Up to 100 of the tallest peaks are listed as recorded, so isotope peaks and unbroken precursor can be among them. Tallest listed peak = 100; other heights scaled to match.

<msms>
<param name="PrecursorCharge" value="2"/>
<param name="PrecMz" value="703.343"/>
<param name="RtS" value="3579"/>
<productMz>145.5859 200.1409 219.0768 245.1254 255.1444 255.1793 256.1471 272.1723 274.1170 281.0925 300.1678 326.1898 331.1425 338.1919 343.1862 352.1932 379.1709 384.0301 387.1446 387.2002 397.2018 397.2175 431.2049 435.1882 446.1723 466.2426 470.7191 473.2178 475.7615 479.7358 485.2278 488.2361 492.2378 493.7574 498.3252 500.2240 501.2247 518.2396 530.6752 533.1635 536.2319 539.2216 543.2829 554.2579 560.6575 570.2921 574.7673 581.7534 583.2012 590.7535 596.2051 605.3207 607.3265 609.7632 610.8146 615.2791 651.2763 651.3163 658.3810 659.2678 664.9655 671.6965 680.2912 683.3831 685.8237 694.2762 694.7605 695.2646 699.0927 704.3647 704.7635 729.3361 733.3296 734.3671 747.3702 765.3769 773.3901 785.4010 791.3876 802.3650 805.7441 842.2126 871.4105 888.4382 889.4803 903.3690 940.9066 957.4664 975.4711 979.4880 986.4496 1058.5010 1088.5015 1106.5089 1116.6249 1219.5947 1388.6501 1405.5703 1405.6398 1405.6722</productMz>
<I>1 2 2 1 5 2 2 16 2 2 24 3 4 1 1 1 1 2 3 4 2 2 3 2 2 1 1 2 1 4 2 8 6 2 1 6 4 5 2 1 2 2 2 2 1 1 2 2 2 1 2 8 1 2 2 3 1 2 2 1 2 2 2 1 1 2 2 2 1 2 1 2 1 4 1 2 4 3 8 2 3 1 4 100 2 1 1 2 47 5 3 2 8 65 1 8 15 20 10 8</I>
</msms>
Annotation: y4 492.2378, y5 605.3207, y6 734.3671, y7 791.3876, y8 888.4382, y9 975.4711, y9 2+ 488.2361, y10 1106.5089, y11 1219.5947, b2 300.1678, b3 431.2049, b4 518.2396, y3-H2O 387.2002, y8-NH3 871.4105, y9-H2O 957.4664, y10-H2O 1088.5015, b4-H2O 500.2240, a2 272.1723, prec 1405.6722, internal-MS 219.0768, b4-H2O isotope 501.2247
Top hit: WLMSPGEISTER
Certainty: 0.99
Modified residues: none; Calculated mass: 1404.6708 Da; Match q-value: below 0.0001; Protein match: Endoplasmic reticulum resident protein 27 (erp27, A0A6P6P5Y3); Measured neutral mass: 1404.671 Da

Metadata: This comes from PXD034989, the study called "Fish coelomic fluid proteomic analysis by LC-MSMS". The protease used was trypsin. What were the spectra measured on? timsTOF Pro.